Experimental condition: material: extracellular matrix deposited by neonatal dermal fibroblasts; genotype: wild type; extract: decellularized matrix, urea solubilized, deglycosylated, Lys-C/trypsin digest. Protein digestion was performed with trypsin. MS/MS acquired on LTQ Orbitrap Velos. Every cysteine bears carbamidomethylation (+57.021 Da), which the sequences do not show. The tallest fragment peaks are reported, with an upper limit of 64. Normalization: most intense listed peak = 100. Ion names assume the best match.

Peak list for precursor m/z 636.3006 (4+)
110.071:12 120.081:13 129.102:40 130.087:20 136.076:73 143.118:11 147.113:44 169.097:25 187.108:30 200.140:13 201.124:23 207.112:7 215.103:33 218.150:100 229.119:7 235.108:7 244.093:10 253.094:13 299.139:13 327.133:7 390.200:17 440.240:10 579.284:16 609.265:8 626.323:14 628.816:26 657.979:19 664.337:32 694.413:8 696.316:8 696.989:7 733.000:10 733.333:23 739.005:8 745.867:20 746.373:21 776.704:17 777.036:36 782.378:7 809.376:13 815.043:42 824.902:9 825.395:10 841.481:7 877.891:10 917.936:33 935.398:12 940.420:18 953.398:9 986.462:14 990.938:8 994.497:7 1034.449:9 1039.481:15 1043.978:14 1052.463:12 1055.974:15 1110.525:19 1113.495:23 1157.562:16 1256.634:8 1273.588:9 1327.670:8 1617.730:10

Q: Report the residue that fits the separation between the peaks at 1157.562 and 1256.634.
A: The spacing comes out at 99.072. That corresponds to valine (V), residue mass 99.068.

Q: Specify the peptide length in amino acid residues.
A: Peptide length = 23 residues.

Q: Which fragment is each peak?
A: y1 +K 147.113, y2 +A 218.150, y4 +GD 390.200, y8++ 440.240, y9 +D 994.497, y10 +Y 1157.562, y10++ 579.284, y11 +V 1256.634, y11++ 628.816, y12 +A 1327.670, y12++ 664.337, y13++ +Y 745.867, y15++ +SA 824.902, y17++ +GE 917.936, y18++ +H 986.462, y18+++ 657.979, y19++ +D 1043.978, y19+++ 696.316, y20+++ +Q 739.005, y21+++ +L 776.704, y22+++ +D 815.043, b2 +VD 215.103, b10 1052.463, y1-H2O 129.102, y1-NH3 130.087, y2-H2O 200.140, y2-NH3 201.124, b10-H2O 1034.449, a2 187.108, int. AY-CO 207.112, int. DL 229.119, int. AY 235.108, int. QD 244.093, int. DH 253.094, imm(H) 110.071, imm(F) 120.081, imm(Y) 136.076, y13++ isotope 746.373, y21+++ isotope 777.036

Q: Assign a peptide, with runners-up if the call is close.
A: VDLQDHGESAYAVYDRFSVGDAK - almost certain, 99%